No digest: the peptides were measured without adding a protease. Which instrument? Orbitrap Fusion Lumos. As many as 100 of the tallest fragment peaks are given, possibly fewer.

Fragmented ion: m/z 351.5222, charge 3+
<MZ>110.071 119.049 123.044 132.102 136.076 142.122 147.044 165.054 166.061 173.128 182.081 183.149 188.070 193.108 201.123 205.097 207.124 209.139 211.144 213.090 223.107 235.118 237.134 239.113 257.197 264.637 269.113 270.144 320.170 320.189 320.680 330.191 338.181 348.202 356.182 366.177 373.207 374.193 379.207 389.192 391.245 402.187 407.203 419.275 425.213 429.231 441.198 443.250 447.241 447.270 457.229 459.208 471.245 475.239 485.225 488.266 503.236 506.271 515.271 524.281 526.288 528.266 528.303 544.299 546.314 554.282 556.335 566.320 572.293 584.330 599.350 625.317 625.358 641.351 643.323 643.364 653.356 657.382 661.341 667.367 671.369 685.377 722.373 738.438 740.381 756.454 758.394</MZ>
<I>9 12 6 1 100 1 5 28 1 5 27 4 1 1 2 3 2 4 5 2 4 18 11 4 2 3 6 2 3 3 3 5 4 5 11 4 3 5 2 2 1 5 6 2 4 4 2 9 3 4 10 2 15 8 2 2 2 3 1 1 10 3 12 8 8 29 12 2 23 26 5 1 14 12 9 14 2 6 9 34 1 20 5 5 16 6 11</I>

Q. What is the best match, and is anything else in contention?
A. LPHVHTVSY, very high, 99%

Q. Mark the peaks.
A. 136.076 imm(Y); 667.367 b6-18; 182.081 y1; 584.330 b5; 572.293 PHVHT internal; 685.377 b6; 471.245 PHVH internal; 556.335 a5; 110.071 imm(H); 475.239 HVHT internal; 657.382 a6; 269.113 y2; 374.193 HVH internal; 211.144 b2; 330.191 b3-18; 348.202 b3; 183.149 a2; 425.213 HTVS internal; 338.181 VHT internal; 447.270 b4; 320.170 VHT-18 internal; 566.320 b5-18; 419.275 a4

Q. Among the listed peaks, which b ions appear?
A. b2, b3, b4, b5 and b6.